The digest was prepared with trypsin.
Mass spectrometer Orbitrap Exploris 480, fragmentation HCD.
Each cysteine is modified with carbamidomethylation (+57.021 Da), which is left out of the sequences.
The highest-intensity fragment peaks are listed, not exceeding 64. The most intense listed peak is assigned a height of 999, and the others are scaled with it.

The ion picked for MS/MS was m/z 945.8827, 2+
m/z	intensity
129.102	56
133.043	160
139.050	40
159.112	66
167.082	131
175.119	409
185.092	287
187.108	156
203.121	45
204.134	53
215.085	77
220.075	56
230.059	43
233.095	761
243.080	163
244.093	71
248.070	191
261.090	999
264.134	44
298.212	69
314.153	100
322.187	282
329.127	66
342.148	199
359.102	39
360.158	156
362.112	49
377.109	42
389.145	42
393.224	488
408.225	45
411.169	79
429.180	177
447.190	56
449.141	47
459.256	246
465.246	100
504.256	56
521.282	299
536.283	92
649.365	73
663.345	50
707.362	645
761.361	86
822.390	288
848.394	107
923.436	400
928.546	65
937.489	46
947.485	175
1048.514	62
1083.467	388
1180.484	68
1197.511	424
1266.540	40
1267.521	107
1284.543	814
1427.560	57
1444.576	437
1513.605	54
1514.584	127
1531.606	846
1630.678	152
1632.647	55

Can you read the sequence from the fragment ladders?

Precursor m/z = 945.8827, charge = 2+, neutral mass = 1889.751 Da.

For the y series, read from the C-terminus and start from water plus a proton (19.018):
y1 175.119: +156.101 = R
y2 322.187: +147.068 = F
y3 393.224: +71.037 = A
y4 521.282: +128.058 = Q
y5 707.362: +186.080 = W
y6 822.390: +115.028 = D
y7 923.436: +101.046 = T
y8 1083.467: +160.031 = C(+57.02)
y9 1197.511: +114.044 = N
y10 1284.543: +87.032 = S
y11 1444.576: +160.033 = C(+57.02)
y12 1531.606: +87.030 = S
y13 1630.678: +99.072 = V
Remaining mass between the last y ion and MH+: 260.08 = perhaps E + M (order unknown)

From a start of one proton (1.007), the b ions read from the N-terminal end:
b2 261.090: +260.083 = perhaps E + M (order unknown)
b3 360.158: +99.068 = V
b4 447.190: +87.032 = S

Sequence with mass gaps: [260.083]VSCSNCTDWQAFR.

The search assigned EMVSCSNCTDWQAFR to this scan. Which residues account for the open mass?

EM weighs 260.083, for the gap of 260.083.
The whole peptide comes to 1889.749 Da, against 1889.751 measured.

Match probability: 99%
Fragment annotation: 133.043 C(cam) immonium | 159.112 int. VS-CO | 175.119 y1 | 187.108 int. VS | 220.075 int. SC-CO | 230.059 int. SC-H2O | 233.095 a2 | 243.080 b2-H2O | 248.070 int. SC | 261.090 b2 | 322.187 y2 | 342.148 b3-H2O | 359.102 int. CTD-H2O | 360.158 b3 | 362.112 int. CSN | 377.109 int. CTD | 393.224 y3 | 429.180 b4-H2O | 447.190 b4 | 449.141 int. SCSN | 504.256 y4-NH3 | 521.282 y4 | 707.362 y5 | 822.390 y6 | 923.436 y7 | 1083.467 y8 | 1180.484 y9-NH3 | 1197.511 y9 | 1266.540 y10-H2O | 1267.521 y10-NH3 | 1284.543 y10 | 1444.576 y11 | 1513.605 y12-H2O | 1514.584 y12-NH3 | 1531.606 y12 | 1630.678 y13